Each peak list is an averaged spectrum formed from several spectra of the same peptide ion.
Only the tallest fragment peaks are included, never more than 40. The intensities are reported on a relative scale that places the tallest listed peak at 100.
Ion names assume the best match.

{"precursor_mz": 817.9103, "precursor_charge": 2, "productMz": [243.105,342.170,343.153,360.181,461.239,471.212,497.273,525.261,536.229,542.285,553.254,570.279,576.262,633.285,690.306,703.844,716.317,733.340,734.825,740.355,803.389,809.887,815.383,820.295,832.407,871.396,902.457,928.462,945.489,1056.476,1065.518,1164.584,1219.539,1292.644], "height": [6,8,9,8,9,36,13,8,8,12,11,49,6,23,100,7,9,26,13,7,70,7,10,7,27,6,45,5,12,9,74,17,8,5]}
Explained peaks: 243.105 is internal NQ, 342.170 is internal NQV, 343.153 is b3, 461.239 is y4, 471.212 is b4, 542.285 is a5, 553.254 is b5-NH3, 570.279 is b5, 576.262 is y5, 633.285 is y6, 690.306 is y7, 703.844 is y13^2+, 716.317 is b6-NH3, 733.340 is b6, 803.389 is y8, 815.383 is b7-NH3, 832.407 is b7, 902.457 is y9, 928.462 is b8-NH3, 945.489 is b8, 1065.518 is y10, 1164.584 is y11, 1292.644 is y12
Plausible peptides:
1) DINQVYVIGGDGTQR, probability 99%
Chemical formula: C69H111N21O25; Matched intensity: 86%; Bond coverage: 10 of 14

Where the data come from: The material is from Zea mays. Which fragmentation method? CID.